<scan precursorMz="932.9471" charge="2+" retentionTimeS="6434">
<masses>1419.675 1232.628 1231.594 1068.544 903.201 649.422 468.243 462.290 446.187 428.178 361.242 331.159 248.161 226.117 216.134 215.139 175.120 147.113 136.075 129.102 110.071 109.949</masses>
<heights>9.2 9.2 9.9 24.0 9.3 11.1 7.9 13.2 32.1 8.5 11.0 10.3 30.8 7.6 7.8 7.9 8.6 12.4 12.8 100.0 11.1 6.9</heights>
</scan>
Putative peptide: DSKDSTYSMSSTLTLTK
Estimated probability: 90%
Modifications: none
Monoisotopic mass: 1863.8772 Da
Precursor mass error: +1.3 ppm
Matched intensity: 75%
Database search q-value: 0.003
Residues the ladder does not order: D1-K3, S5-Y7, S8-L13
Identified fragments:
129.102 y_1-H2O+
136.075 Imm-Y
147.113 y_1+
215.139 internal TL
216.134 internal SK
248.161 y_2+
331.159 b_3+
361.242 y_3+
428.178 b_4-H2O+
446.187 b_4+
462.290 y_4+
1068.544 y_10+

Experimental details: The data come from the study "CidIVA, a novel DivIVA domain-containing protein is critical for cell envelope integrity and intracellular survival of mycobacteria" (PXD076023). Digestion protease: trypsin. Acquisition: HCD on orbitrap.